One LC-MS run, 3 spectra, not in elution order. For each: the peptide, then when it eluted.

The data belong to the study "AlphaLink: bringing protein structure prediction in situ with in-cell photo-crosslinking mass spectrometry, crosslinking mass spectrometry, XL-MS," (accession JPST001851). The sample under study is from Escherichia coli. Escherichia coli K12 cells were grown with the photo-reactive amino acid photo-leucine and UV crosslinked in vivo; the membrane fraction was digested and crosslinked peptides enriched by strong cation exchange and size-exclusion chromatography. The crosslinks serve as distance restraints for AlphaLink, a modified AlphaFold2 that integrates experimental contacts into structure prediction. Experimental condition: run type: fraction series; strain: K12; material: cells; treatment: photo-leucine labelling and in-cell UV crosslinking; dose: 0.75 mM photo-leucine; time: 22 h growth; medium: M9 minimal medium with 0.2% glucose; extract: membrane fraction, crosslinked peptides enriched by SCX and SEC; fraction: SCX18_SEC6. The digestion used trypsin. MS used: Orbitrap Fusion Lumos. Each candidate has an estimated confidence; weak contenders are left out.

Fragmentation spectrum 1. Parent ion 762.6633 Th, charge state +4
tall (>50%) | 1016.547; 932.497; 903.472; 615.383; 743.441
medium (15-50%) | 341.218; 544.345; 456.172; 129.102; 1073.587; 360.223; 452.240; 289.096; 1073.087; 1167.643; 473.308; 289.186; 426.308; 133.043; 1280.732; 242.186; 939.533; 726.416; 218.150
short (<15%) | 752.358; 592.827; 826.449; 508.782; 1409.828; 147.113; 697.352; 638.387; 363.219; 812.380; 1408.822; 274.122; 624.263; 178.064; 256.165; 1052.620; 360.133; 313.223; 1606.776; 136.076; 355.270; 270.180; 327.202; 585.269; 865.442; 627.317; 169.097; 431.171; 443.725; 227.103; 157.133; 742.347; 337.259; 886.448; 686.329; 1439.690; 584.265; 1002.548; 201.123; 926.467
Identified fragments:
m/z 147.113: y(1) +K
m/z 218.150: y(2) +A
m/z 289.186: y(3) +A
m/z 360.223: y(4) +A
m/z 473.308: y(5) +L
m/z 544.345: y(6) +A
m/z 615.383: y(7) +A
m/z 743.441: y(8) +Q
m/z 903.472: y(9) +C(+57.02)
m/z 452.240: y(9)²⁺
m/z 1016.547: y(10) +L
m/z 508.782: y(10)²⁺
m/z 592.827: y(12)²⁺ +PA
m/z 242.186: b(2) +IK
m/z 355.270: b(3) +L
m/z 426.308: b(4) +A
m/z 638.387: b(6) +PD
m/z 826.449: b(8) +GM
m/z 939.533: b(9) +L
m/z 1052.620: b(10) +L
m/z 1167.643: b(11) +D
m/z 1280.732: b(12) +I
m/z 1408.822: b(13) +K
m/z 932.497: b(18)²⁺
m/z 1073.087: b(21)²⁺ +PAL
m/z 129.102: y(1)-H2O
m/z 201.123: y(2)-NH3
m/z 726.416: y(8)-NH3
m/z 886.448: y(9)-NH3
m/z 443.725: y(9)-NH3²⁺
m/z 337.259: b(3)-H2O
m/z 169.097: internal-AP
m/z 227.103: internal-PE
m/z 256.165: internal-AAL
m/z 274.122: internal-LC(+57.02)
m/z 289.096: internal-C(+57.02)Q
m/z 313.223: internal-KLA
m/z 327.202: internal-AALA
m/z 360.133: internal-C(+57.02)QA
m/z 431.171: internal-C(+57.02)QAA
m/z 456.172: internal-PEGGD
m/z 627.317: internal-PDGMLL
m/z 133.043: immonium C(cam)
m/z 1073.587: b(21)²⁺+i
m/z 1409.828: b(13)+i
Rank 1: IKLAPDGMLLDIKPEGGDPALC(+57.02)QAALAAAK (firm, 99%)
Retention time: 50.8 min

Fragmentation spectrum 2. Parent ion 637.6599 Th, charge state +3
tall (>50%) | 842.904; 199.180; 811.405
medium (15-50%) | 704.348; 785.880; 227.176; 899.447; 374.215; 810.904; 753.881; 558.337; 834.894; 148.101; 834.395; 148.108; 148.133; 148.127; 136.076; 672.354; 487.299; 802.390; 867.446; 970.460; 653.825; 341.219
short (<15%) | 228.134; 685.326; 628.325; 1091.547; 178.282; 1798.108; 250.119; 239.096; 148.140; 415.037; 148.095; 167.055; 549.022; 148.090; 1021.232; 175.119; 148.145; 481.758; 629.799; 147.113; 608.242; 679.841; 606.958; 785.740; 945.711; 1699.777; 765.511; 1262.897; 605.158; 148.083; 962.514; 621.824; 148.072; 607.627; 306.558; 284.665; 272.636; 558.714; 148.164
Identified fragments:
m/z 175.119: y(1) +R
m/z 374.215: y(3) +AQ
m/z 487.299: y(4) +I
m/z 558.337: y(5) +A
m/z 962.514: y(8) +M(+15.99)KE
m/z 481.758: y(8)²⁺
m/z 1091.547: y(9) +E
m/z 653.825: y(11)²⁺ +NT
m/z 704.348: y(12)²⁺ +T
m/z 785.880: y(13)²⁺ +Y
m/z 842.904: y(14)²⁺ +N
m/z 899.447: y(15)²⁺ +L
m/z 227.176: b(2) +IL
m/z 341.219: b(3) +N
m/z 621.824: y(11)-CH4SO²⁺
m/z 672.354: y(12)-CH4SO²⁺
m/z 753.881: y(13)-CH4SO²⁺
m/z 810.904: y(14)-CH4SO²⁺
m/z 834.395: y(14)-NH3²⁺
m/z 867.446: y(15)-CH4SO²⁺
m/z 199.180: a(2)
m/z 228.134: internal-LN
m/z 136.076: immonium Y
m/z 811.405: y(14)-CH4SO²⁺+i
m/z 834.894: y(14)-NH3²⁺+i
Rank 1: ILNYTNTEM(+15.99)KEAIAQR (firm, 99%)
Retention time: 18.1 min

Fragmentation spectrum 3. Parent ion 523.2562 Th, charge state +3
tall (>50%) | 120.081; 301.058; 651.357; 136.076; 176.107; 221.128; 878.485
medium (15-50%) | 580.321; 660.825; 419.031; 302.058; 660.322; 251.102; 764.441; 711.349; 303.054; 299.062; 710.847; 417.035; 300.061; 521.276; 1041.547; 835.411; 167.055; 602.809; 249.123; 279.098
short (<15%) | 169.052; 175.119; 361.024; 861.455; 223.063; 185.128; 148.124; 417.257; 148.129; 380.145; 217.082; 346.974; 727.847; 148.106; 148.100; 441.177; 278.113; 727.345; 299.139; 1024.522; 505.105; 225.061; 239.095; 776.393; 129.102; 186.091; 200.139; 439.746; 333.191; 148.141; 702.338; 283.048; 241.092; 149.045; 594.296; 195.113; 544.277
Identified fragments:
m/z 175.119: y(1) +R
m/z 417.257: y(3) +NK
m/z 580.321: y(4) +Y
m/z 651.357: y(5) +A
m/z 764.441: y(6) +L
m/z 878.485: y(7) +N
m/z 439.746: y(7)²⁺
m/z 1041.547: y(8) +Y
m/z 521.276: y(8)²⁺
m/z 602.809: y(9)²⁺ +Y
m/z 660.322: y(10)²⁺ +D
m/z 710.847: y(11)²⁺ +T
m/z 249.123: b(2) +FT
m/z 861.455: y(7)-NH3
m/z 1024.522: y(8)-NH3
m/z 594.296: y(9)-NH3²⁺
m/z 702.338: y(11)-NH3²⁺
m/z 221.128: a(2)
m/z 185.128: internal-LA
m/z 217.082: internal-TD
m/z 251.102: internal-DY-CO
m/z 278.113: internal-YN
m/z 279.098: internal-DY
m/z 380.145: internal-TDY
m/z 441.177: internal-YYN
m/z 120.081: immonium F
m/z 136.076: immonium Y
m/z 660.825: y(10)²⁺+i
m/z 711.349: y(11)²⁺+i
Rank 1: FTDYYNLAYNKR (firm, 99%)
Retention time: 20.5 min